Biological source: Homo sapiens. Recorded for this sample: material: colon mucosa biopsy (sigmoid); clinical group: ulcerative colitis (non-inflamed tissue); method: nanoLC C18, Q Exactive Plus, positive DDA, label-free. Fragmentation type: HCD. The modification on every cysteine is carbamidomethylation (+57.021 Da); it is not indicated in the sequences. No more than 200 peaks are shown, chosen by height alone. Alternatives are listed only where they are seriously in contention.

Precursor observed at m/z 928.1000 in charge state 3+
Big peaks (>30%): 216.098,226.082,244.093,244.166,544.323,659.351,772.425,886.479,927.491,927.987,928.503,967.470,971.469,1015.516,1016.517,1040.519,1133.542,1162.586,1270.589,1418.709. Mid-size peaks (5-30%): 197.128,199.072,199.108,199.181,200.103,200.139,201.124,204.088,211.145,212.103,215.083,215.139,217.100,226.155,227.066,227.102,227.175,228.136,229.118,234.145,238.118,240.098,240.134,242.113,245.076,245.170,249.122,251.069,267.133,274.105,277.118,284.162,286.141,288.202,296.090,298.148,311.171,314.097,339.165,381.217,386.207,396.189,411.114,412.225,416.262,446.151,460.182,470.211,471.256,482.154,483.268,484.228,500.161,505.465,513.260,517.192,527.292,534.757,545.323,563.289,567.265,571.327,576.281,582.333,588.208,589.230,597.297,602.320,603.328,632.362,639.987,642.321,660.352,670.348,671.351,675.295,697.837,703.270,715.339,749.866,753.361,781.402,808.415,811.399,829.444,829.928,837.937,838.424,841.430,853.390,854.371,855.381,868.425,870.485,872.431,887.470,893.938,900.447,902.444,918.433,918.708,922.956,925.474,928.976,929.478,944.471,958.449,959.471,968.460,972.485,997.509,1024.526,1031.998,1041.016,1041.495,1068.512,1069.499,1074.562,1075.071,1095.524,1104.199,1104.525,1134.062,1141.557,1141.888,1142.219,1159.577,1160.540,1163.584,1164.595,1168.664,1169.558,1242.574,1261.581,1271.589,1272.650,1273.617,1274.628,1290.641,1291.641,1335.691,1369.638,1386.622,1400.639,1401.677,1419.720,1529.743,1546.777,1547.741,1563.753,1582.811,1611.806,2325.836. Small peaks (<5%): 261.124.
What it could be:
  NESDAWFEEKQQQFENLDQQLR - 99%
Modified residues: none | Calculated mass: 2781.2631 Da | Precursor error: +5.4 ppm | Bond coverage: 17 of 21
Ion assignments:
886.479	y7+
1162.586	y9+
244.093	b2+
544.323	y4+
659.351	y5+
1015.516	y8+
216.098	a2+
226.082	b2-H2O+
1040.519	y16++
1016.517	y8+ isotope
1418.709	y11+
772.425	y6+
1133.542	y17++
902.444	y14++
1160.540	y18-NH3++
1546.777	y12+
1041.016	y16++ isotope
1031.998	y16-NH3++
1163.584	y9+ isotope
1273.617	y10-NH3+
1290.641	y10+
1261.581	y20-NH3++
288.202	y2+
660.352	y5+ isotope
545.323	y4+ isotope
1529.743	y12-NH3+
1401.677	y11-NH3+
1291.641	y10+ isotope
517.192	b5+
837.937	y13++
460.182	int. SDAW
1274.628	y10-NH3+ isotope
997.509	y8-H2O+
416.262	y3+
314.097	b3-NH3+
958.449	y15-NH3++
1419.720	y11+ isotope
527.292	y4-NH3+
1272.650	y10-H2O+
893.938	y14-NH3++
1164.595	y9+ 2nd isotope
703.270	b6+
446.151	b4+
227.066	b2-NH3+
386.207	int. EKQ
228.136	int. NL
642.321	y5-NH3+
500.161	b5-NH3+
217.100	a2+ isotope
201.124	int. LD-CO
274.105	int. SDA
277.118	int. FE
229.118	int. LD
249.122	int. FE-CO
200.139	int. NL-CO